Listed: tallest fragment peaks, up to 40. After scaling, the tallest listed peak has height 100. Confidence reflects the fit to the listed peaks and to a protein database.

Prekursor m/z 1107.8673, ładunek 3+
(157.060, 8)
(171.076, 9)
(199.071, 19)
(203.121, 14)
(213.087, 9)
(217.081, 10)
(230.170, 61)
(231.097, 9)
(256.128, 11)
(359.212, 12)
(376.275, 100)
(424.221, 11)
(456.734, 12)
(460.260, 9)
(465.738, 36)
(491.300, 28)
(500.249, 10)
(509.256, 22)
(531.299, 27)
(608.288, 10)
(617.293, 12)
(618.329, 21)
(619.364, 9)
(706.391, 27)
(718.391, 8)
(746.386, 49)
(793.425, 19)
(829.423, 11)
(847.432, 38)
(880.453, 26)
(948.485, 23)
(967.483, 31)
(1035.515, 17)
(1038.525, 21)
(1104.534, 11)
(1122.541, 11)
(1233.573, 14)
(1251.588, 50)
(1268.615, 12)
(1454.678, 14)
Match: (+229.16)-ETASQTTSSEISSVMVGETEASSSSQDK(+229.16)
Conf.: 99%
Formula: C128[13C]8H227N33[15N]2O58S; Monoisotopic mass: 3320.5819 Da; Matched intensity: 82%; Cleavages seen: 20 of 27; Protein's organism: Homo sapiens
Peak assignments: 376.275 is y_1, 491.300 is y_2, 619.364 is y_3, 706.391 is y_4, 793.425 is y_5, 880.453 is y_6, 967.483 is y_7, 1038.525 is y_8, 1268.615 is y_10, 1454.678 is y_12, 359.212 is b_1, 460.260 is b_2, 531.299 is b_3, 618.329 is b_4, 746.386 is b_5, 847.432 is b_6, 948.485 is b_7, 1035.515 is b_8, 1122.541 is b_9, 1251.588 is b_10, 829.423 is b_6-H2O, 1104.534 is b_9-H2O, 1233.573 is b_10-H2O, 718.391 is a_5, 199.071 is internal-SE-H2O, 213.087 is internal-ET-H2O, 217.081 is internal-SE, 231.097 is internal-ET, 230.170 is intact tag

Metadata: Sample organism: Homo sapiens. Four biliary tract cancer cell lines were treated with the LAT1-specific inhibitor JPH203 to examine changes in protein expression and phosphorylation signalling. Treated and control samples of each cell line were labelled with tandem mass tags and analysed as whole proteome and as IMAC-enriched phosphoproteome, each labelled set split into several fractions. Recorded for this sample: strain: KKU-100; material: biliary tract cancer cells; extract: whole proteome. Proteins were subjected to digestion with trypsin. Spectrometer: Q Exactive.